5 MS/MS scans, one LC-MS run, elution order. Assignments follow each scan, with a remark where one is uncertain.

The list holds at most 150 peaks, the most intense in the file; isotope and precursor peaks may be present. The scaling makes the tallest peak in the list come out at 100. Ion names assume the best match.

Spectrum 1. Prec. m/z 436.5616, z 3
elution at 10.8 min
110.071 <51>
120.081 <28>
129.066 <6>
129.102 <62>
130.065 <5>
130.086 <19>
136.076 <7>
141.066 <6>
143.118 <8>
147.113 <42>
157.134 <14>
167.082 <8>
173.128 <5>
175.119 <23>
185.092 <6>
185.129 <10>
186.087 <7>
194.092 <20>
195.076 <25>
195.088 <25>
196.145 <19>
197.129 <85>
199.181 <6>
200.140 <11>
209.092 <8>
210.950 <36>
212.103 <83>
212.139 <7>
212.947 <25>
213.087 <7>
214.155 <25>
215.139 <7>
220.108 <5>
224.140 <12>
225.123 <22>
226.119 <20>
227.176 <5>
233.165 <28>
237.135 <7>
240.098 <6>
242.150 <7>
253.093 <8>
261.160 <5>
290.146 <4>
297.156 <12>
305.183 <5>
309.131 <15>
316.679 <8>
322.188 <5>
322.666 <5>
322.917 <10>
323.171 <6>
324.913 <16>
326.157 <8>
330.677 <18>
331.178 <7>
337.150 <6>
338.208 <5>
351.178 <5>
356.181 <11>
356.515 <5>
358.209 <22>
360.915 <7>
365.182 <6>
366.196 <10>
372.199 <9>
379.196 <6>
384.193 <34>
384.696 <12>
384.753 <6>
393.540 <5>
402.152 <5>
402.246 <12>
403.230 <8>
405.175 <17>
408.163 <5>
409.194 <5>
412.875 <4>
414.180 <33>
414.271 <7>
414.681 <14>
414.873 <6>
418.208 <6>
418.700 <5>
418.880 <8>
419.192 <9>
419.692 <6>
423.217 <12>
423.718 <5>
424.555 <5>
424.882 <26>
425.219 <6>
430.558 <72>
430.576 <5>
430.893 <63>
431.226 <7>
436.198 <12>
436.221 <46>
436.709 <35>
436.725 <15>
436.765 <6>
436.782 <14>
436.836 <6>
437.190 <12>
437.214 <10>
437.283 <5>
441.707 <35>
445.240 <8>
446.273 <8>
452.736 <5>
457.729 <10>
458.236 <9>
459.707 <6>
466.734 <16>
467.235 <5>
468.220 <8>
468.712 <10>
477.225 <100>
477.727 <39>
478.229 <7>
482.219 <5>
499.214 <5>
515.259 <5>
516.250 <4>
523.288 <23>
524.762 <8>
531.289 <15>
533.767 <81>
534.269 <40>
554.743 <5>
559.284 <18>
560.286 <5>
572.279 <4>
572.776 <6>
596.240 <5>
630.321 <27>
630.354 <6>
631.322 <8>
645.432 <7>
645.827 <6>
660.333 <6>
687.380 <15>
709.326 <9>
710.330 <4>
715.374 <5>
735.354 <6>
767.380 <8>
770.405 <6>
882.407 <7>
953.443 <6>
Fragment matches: 147.113 y1+, 358.209 y3+, 445.240 y4+, 559.284 y5+, 630.321 y6+, 767.380 y7+, 384.193 y7++, 882.407 y8+, 441.707 y8++, 953.443 y9+, 477.225 y9++, 533.767 y10++, 356.181 y10+++, 242.150 b2+, 129.102 y1-H2O+, 130.086 y1-NH3+, 468.220 y9-H2O++, 468.712 y9-NH3++, 524.762 y10-H2O++, 224.140 b2-H2O+, 225.123 b2-NH3+, 338.208 b3-NH3+, 523.288 b5-H2O+, 330.677 b6-H2O++, 366.196 b7-H2O++, 423.217 b8-H2O++, 466.734 b9-H2O++, 515.259 b10-H2O++, 572.279 b11-H2O++, 572.776 b11-NH3++, 214.155 a2+, 430.558 parent-H2O+++, 157.134 internal-LA-CO, 167.082 internal-SP-H2O, 185.092 internal-SP, 185.129 internal-LA, 186.087 internal-AN, 199.181 internal-LL-CO, 212.103 internal-PN, 227.176 internal-LL, 253.093 internal-DH, 437.214 internal-LADH, 110.071 imm H, 331.178 b6-H2O++ M+1, 356.515 y10+++ M+1, 384.696 y7++ M+1, 423.718 b8-H2O++ M+1, 430.893 parent-H2O+++ M+1, 431.226 parent-H2O+++ M+2, 467.235 b9-H2O++ M+1, 477.727 y9++ M+1, 478.229 y9++ M+2, 534.269 y10++ M+1, 560.286 y5+ M+1, 631.322 y6+ M+1
Peptide call: QLLADHANSPNK, confident, 99%
PTMs: none; Mass error: +0.0 ppm

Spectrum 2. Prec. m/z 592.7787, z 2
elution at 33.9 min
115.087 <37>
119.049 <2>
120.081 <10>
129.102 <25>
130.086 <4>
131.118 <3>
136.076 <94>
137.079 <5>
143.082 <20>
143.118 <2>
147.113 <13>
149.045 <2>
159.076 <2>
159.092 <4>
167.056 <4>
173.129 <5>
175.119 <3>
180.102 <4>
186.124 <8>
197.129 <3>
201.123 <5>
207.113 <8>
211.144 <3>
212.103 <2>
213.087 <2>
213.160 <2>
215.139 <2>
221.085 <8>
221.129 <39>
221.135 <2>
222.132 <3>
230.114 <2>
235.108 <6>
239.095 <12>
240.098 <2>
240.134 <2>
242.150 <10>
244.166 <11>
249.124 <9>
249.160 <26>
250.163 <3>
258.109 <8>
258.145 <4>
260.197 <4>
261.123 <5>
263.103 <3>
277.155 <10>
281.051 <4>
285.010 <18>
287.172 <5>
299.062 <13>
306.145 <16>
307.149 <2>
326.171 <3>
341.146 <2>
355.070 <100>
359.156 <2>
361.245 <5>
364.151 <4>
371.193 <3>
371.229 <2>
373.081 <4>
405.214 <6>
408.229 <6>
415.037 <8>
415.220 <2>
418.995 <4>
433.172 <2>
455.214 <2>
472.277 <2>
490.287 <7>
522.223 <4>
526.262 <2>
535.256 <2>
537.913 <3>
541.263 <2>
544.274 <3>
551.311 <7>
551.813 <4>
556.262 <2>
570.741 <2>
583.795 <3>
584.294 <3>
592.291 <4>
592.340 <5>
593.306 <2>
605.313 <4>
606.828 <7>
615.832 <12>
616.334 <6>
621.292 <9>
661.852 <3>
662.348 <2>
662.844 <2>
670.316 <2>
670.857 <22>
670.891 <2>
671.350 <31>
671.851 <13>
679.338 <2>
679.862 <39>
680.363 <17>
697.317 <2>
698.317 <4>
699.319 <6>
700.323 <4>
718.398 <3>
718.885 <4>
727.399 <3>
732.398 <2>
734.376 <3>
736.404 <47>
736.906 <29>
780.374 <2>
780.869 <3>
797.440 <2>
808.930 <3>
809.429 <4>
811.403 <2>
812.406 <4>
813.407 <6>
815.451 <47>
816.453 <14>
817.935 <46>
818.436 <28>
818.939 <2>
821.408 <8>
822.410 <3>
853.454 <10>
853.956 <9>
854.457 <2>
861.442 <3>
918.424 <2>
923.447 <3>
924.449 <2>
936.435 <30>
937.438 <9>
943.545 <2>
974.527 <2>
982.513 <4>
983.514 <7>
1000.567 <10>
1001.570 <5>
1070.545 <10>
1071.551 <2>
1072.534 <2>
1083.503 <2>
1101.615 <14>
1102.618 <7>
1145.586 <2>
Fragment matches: 147.113 y1+, 244.166 y2+, 522.223 y4+, 621.292 y5+, 734.376 y6+, 821.408 y7+, 936.435 y8+, 1083.503 y9+, 249.124 b2+, 364.151 b3+, 129.102 y1-H2O+, 130.086 y1-NH3+, 918.424 y8-H2O+, 433.172 b4-H2O+, 221.129 a2+, 120.081 imm F, 222.132 a2+ M+1, 822.410 y7+ M+1, 937.438 y8+ M+1
Peptide call: TFDSIVM[+31.9898]DPK, tentative, 40%

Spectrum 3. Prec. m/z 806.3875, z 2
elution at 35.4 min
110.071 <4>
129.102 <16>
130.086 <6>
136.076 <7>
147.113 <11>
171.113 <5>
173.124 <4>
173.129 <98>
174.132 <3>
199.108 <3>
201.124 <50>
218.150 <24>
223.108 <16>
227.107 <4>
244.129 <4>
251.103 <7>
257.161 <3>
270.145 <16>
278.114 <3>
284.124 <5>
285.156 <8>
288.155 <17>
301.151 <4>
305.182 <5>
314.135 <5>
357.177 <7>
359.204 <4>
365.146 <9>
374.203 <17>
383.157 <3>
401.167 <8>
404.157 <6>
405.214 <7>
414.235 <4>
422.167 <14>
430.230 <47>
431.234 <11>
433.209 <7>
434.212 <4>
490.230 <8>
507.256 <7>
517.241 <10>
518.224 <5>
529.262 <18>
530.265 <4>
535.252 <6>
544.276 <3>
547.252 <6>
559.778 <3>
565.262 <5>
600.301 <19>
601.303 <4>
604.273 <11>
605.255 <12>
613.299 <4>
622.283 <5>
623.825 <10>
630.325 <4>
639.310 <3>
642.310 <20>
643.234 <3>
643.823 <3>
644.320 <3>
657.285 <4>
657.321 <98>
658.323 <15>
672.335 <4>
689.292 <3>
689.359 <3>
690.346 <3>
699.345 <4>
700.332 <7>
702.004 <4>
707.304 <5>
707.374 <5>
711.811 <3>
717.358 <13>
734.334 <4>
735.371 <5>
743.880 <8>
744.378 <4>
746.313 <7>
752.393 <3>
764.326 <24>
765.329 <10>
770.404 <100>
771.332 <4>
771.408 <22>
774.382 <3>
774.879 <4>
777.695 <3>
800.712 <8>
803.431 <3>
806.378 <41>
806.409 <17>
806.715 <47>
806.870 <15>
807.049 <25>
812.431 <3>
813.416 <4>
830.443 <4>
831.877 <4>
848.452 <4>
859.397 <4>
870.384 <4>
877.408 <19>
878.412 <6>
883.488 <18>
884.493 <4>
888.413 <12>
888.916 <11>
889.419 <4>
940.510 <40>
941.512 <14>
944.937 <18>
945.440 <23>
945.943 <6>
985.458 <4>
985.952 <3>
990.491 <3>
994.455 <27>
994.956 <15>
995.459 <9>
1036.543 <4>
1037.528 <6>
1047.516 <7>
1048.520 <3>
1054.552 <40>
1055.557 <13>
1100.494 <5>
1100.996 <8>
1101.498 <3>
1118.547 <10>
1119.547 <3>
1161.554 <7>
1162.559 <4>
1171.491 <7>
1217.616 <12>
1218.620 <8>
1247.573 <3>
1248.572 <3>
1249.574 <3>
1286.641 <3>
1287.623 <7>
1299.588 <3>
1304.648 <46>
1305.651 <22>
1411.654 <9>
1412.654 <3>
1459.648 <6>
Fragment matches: 147.113 y1+, 305.182 y3+, 707.304 y6+, 764.326 y7+, 877.408 y8+, 990.491 y9+, 1047.516 y10+, 1161.554 y11+, 1411.654 y13+, 201.124 b2+, 288.155 b3+, 565.262 b5+, 622.283 b6+, 735.371 b7+, 848.452 b8+, 129.102 y1-H2O+, 130.086 y1-NH3+, 689.292 y6-H2O+, 746.313 y7-H2O+, 859.397 y8-H2O+, 270.145 b3-H2O+, 433.209 b4-H2O+, 547.252 b5-H2O+, 604.273 b6-H2O+, 605.255 b6-NH3+, 717.358 b7-H2O+, 830.443 b8-H2O+, 173.129 a2+, 707.374 a7+, 285.156 internal-NGI, 365.146 internal-SYN, 422.167 internal-SYNG, 136.076 imm Y, 174.132 a2+ M+1, 434.212 b4-H2O+ M+1, 765.329 y7+ M+1, 878.412 y8+ M+1, 1048.520 y10+ M+1, 1162.559 y11+ M+1, 1412.654 y13+ M+1
Peptide call: TVSYNGILGP[+15.9949]EC[+57.0215]GTK, leaning, 75%

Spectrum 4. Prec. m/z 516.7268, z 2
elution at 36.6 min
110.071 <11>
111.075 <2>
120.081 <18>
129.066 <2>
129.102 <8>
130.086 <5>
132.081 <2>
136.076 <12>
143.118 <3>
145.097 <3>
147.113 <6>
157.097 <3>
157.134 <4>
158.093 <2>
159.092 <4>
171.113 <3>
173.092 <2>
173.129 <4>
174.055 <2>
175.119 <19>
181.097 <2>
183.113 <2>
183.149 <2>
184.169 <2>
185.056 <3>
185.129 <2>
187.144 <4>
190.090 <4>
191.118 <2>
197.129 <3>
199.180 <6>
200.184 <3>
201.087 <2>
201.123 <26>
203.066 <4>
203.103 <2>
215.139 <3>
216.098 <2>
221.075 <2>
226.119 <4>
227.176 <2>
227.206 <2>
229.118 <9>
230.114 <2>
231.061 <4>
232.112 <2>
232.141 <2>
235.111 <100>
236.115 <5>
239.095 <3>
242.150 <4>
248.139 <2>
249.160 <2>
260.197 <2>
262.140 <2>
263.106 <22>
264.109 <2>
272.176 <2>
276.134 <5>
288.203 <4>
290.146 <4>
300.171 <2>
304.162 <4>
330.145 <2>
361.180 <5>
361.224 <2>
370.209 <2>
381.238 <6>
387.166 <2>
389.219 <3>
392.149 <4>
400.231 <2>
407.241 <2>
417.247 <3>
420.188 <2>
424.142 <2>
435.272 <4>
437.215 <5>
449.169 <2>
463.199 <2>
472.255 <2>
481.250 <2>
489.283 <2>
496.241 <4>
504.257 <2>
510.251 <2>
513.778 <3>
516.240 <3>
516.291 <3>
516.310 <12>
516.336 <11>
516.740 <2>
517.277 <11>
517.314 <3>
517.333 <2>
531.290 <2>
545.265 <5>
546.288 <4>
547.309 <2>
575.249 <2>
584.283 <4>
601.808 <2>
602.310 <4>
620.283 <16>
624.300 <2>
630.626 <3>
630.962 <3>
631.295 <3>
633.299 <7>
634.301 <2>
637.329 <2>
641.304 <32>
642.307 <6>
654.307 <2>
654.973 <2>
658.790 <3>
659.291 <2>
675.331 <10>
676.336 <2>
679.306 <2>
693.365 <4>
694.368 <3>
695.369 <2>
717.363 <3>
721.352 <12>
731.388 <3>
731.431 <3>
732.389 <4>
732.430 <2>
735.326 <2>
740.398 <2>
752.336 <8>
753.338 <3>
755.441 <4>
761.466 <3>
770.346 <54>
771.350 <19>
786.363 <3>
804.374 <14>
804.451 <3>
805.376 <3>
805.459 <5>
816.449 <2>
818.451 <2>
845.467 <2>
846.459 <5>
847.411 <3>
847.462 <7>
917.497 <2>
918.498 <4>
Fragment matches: 175.119 y1+, 290.146 y2+, 437.215 y3+, 584.283 y4+, 641.304 y5+, 770.346 y6+, 263.106 b2+, 392.149 b3+, 449.169 b4+, 158.093 y1-NH3+, 420.188 y3-NH3+, 752.336 y6-H2O+, 235.111 a2+, 201.123 internal-VE-CO, 229.118 internal-VE, 120.081 imm F, 236.115 a2+ M+1, 264.109 b2+ M+1, 642.307 y5+ M+1, 753.338 y6-H2O+ M+1, 771.350 y6+ M+1
Peptide call: M[+31.9898]VEGFFDR, fairly confident, 85%
PTMs: dioxidation on M1; Mass error: +0.8 ppm

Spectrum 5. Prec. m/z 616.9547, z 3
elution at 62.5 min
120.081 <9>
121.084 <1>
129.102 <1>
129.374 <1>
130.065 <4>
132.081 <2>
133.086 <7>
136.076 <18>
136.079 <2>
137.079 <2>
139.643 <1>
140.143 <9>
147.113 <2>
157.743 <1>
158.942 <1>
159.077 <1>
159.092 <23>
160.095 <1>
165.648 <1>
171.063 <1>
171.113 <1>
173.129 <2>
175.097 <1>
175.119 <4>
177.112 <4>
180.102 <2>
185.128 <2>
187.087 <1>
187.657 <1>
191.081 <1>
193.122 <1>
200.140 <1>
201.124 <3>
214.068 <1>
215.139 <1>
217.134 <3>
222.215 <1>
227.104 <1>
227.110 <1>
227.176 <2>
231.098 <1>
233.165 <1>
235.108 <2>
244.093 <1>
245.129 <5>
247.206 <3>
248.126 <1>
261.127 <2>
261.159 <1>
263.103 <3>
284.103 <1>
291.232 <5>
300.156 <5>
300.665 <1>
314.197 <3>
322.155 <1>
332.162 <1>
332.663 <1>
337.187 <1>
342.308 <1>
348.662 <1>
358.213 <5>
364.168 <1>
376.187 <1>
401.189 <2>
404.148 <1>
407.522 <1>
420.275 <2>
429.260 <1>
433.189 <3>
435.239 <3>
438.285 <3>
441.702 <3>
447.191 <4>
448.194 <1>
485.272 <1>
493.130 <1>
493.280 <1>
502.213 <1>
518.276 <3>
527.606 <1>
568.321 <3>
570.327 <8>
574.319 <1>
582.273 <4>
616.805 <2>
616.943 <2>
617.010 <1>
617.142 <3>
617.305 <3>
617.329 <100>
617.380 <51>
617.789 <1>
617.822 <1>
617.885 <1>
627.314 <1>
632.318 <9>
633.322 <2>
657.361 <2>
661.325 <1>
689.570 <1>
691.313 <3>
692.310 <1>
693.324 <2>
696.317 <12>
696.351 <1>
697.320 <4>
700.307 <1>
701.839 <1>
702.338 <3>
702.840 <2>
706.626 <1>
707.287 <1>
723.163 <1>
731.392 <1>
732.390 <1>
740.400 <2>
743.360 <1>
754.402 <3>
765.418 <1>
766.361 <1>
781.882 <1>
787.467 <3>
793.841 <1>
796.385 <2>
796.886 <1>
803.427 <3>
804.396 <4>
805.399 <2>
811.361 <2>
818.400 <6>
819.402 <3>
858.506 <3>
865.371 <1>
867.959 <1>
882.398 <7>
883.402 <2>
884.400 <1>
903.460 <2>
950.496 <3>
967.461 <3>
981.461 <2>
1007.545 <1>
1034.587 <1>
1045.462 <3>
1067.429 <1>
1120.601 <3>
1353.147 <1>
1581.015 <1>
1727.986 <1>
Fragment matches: 175.119 y1+, 582.273 y4+, 696.317 y5+, 348.662 y5++, 882.398 y6+, 441.702 y6++, 1045.462 y7+, 701.839 y10++, 300.156 b3+, 447.191 b4+, 691.313 b6+, 804.396 b7+, 967.461 b8+, 865.371 y6-NH3+, 433.189 y6-NH3++, 693.324 y10-NH3++, 627.314 b6-CH4SO+, 740.400 b7-CH4SO+, 903.460 b8-CH4SO+, 159.077 a2+, 358.213 internal-PFL, 120.081 imm F, 136.076 imm Y, 159.092 imm W, 121.084 imm F M+1, 137.079 imm Y M+1, 160.095 imm W M+1, 448.194 b4+ M+1, 692.310 b6+ M+1, 697.320 y5+ M+1, 805.399 b7+ M+1, 883.402 y6+ M+1, 884.400 y6+ M+2
Peptide call: ADLM[+15.9949]PFLYWNM[+31.9898]MLR, tentative, 55%; or ADLM[+15.9949]PFLYWNMM[+31.9898]LR, doubtful, 35%

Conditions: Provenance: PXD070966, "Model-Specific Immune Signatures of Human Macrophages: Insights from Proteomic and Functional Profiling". Organism: Homo sapiens. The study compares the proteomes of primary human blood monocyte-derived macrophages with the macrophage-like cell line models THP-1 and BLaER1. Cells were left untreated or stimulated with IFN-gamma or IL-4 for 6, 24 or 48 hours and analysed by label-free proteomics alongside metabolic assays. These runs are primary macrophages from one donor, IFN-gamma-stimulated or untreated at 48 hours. Conditions of this sample: material: PBMC-derived macrophages; treatment: untreated; time: 48 h; medium: RPMI-1640 with 5% human serum and M-CSF. Digested with trypsin. For these measurements the instrument was Orbitrap Exploris 480 and fragmentation was done by HCD.